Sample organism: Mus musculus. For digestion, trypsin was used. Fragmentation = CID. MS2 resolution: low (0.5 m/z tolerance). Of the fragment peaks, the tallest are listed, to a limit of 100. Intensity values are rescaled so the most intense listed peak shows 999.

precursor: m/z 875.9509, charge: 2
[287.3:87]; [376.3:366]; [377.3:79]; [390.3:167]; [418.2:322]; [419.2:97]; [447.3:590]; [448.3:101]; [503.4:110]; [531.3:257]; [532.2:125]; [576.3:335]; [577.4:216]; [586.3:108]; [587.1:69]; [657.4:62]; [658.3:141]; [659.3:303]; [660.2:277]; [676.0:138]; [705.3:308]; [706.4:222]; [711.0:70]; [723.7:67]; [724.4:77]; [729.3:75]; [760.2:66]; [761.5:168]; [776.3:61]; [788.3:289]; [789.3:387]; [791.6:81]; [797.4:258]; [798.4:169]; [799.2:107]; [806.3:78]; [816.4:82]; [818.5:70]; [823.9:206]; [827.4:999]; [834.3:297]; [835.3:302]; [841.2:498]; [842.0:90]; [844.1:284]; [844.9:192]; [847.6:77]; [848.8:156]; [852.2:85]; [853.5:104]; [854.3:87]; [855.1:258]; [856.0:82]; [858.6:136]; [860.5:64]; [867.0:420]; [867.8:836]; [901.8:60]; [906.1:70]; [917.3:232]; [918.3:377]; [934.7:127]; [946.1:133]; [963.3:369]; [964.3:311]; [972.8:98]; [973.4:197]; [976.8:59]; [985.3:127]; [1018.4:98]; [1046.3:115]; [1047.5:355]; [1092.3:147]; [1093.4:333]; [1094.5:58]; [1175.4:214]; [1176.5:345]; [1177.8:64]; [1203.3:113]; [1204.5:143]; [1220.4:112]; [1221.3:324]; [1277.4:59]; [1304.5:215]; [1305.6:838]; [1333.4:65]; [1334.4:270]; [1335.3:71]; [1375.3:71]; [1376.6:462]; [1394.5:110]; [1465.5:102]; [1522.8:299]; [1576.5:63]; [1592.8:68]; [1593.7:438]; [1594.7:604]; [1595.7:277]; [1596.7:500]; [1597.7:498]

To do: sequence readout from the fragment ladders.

The precursor sits at m/z 875.9509 with charge 2+, so the neutral mass is 1749.887 Da.

y ladder from the C-terminus, baseline water + proton = 19.018:
y1 376.3: +357.3 = K(+229.16)
y2 447.3: +71.0 = A
y3 576.3: +129.0 = E
y4 705.3: +129.0 = E
y5 834.3: +129.0 = E
y6 963.3: +129.0 = E
y7 1092.3: +129.0 = E
y8 1220.4: +128.1 = Q
Intact peptide (MH+) less the final y ion: 530.5 = a gap, perhaps D + W, after taking off the terminal +229.16

Start at 1.007 (a proton) and follow the b series from the N-terminus:
b1 287.3: +286.3 = G with the terminal +229.16
b2 418.2: +130.9 = M
b3 531.3: +113.1 = L/I
b4 659.3: +128.0 = Q
b5 788.3: +129.0 = E
b6 917.3: +129.0 = E
b7 1046.3: +129.0 = E
b8 1175.4: +129.1 = E
b9 1304.5: +129.1 = E
b10 1375.3: +70.8 = A
Gap between the last b ion and the whole peptide (MH+, less water): 357.6 = K(+229.16)

The matching peptide is [+229.1629]-GMLQEEEEEAK[+229.1629]; 1749.886 Da is its calculated mass. Telling L from I takes more than these masses.

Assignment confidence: 0.99
Peak annotations: 287.3 (b1), 376.3 (y1), 377.3 (y1 M+1), 390.3 (a2), 418.2 (b2), 419.2 (b2 M+1), 447.3 (y2), 448.3 (y2 M+1), 503.4 (a3), 531.3 (b3), 576.3 (y3), 659.3 (b4), 705.3 (y4), 760.2 (a5), 788.3 (b5), 816.4 (y5-H2O), 834.3 (y5), 867.0 (precursor-H2O²⁺), 867.8 (precursor-NH3²⁺), 917.3 (b6), 963.3 (y6), 1046.3 (b7), 1092.3 (y7), 1175.4 (b8), 1220.4 (y8), 1304.5 (b9), 1375.3 (b10)